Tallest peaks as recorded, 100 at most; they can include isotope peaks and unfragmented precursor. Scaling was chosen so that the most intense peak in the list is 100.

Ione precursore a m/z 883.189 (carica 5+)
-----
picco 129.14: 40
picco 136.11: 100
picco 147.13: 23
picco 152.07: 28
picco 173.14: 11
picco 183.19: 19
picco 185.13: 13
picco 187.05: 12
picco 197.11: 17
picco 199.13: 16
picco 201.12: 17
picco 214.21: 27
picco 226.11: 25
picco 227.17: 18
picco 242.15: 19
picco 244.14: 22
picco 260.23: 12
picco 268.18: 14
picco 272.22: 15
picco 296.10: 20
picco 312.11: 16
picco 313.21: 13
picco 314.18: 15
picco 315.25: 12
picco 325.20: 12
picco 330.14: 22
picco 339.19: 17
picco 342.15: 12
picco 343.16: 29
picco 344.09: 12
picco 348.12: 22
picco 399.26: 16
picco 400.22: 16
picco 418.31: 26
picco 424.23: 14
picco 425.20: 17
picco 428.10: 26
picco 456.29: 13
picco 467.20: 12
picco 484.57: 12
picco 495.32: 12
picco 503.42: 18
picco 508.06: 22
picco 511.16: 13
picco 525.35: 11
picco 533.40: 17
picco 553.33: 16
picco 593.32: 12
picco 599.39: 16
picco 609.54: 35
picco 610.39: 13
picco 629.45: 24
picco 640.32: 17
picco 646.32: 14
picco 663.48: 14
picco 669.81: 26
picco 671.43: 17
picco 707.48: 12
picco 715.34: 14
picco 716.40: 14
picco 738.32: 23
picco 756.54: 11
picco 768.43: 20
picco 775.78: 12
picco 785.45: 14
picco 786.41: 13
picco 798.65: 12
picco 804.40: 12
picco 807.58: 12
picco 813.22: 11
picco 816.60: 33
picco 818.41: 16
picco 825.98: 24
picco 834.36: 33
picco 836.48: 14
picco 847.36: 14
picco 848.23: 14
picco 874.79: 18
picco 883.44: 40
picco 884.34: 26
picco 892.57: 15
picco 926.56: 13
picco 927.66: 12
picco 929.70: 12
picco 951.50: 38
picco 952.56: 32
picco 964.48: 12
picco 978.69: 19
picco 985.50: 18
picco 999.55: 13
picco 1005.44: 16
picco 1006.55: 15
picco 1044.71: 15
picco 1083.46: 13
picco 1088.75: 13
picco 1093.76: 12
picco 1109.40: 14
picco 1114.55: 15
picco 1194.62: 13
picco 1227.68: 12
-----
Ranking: none found
Measured neutral mass: 4410.909 Da

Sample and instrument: Sample: Mus musculus. Instrument | Orbitrap Fusion Lumos. Low-resolution MS/MS; allow 0.5 m/z on fragment masses.